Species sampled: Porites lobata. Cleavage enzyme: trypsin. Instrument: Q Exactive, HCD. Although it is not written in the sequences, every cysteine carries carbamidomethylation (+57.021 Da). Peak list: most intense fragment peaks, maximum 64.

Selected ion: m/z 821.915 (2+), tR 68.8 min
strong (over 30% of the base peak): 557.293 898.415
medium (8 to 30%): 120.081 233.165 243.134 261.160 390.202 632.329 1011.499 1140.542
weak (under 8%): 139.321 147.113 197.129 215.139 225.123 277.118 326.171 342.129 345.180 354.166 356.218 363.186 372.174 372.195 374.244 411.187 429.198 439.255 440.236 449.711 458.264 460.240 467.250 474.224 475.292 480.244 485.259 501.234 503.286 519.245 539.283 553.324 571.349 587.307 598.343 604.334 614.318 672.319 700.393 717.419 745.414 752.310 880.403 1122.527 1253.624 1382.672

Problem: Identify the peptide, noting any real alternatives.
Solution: FLELELPEDPPSEK
ID confidence: secure, 99%

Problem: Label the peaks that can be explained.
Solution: y_1 147.113 | y_3 363.186 | y_4 460.240 | y_5 557.293 | y_6 672.319 | y_8 898.415 | y_8++ 449.711 | y_9 1011.499 | y_10 1140.542 | y_11 1253.624 | y_12 1382.672 | b_2 261.160 | b_3 390.202 | b_4 503.286 | b_5 632.329 | b_6 745.414 | y_3-H2O 345.180 | y_5-H2O 539.283 | y_8-H2O 880.403 | y_10-H2O 1122.527 | b_3-H2O 372.195 | b_5-H2O 614.318 | a_2 233.165 | a_4 475.292 | a_5 604.334 | a_6 717.419 | internal-LE-CO 215.139 | internal-LE-H2O 225.123 | internal-LE 243.134 | internal-PED 342.129 | internal-ELE-H2O 354.166 | internal-LEL 356.218 | internal-ELE 372.174 | internal-PPSE 411.187 | internal-LELE 485.259 | imm. F 120.081

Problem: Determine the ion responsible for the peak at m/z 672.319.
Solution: The m/z 672.319 peak is y_6, meaning the last 6 residues (DPPSEK), charge 1+.